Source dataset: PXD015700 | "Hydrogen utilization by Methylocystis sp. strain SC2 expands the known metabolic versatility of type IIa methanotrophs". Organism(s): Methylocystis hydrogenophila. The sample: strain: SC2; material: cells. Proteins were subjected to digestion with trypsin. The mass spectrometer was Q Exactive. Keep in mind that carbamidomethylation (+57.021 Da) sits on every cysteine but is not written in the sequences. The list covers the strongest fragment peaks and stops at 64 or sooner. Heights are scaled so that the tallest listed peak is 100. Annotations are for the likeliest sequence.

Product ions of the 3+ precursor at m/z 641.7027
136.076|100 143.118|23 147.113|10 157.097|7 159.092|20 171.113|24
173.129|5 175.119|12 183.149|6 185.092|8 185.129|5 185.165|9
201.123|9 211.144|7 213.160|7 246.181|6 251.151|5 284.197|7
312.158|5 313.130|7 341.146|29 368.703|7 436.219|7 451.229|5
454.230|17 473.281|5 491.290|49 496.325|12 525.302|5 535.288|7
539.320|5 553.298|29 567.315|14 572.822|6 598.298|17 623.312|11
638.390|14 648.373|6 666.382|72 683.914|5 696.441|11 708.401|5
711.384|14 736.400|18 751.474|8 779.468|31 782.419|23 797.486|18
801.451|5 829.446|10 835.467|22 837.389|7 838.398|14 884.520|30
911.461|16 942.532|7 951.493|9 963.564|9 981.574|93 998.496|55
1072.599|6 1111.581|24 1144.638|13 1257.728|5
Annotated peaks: y1 +K (147.113), y2 +V (246.181), y4 +HL (496.325), y6 +SL (696.441), y7 +T (797.486), y8 +S (884.520), y9 +P (981.574), y9^2 (491.290), y10 +Y (1144.638), y10^2 (572.822), y11 +L (1257.728), b2 +LP (211.144), b5 +AGD (454.230), b6 +L (567.315), b7 +V (666.382), b8 +L (779.468), b9 +Y (942.532), y9-H2O (963.564), b5-H2O (436.219), b7-H2O (648.373), a2 (183.149), a6 (539.320), a7 (638.390), a8 (751.474), internal PS-CO (157.097), internal SL-CO (173.129), internal PS (185.092), internal LV-CO (185.165), internal SL (201.123), internal LV (213.160), internal LH (251.151), internal PAGD (341.146), internal PAGDLV (553.298), internal PSTSLH (623.312), immonium Y (136.076)
Peptide call: LPAGDLVLYPSTSLHLVK - confident
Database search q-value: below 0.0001
Precursor neutral mass: 1922.086 Da
Stretches of unproven order: L1-P2, A3-D5, S13-L14, H15-L16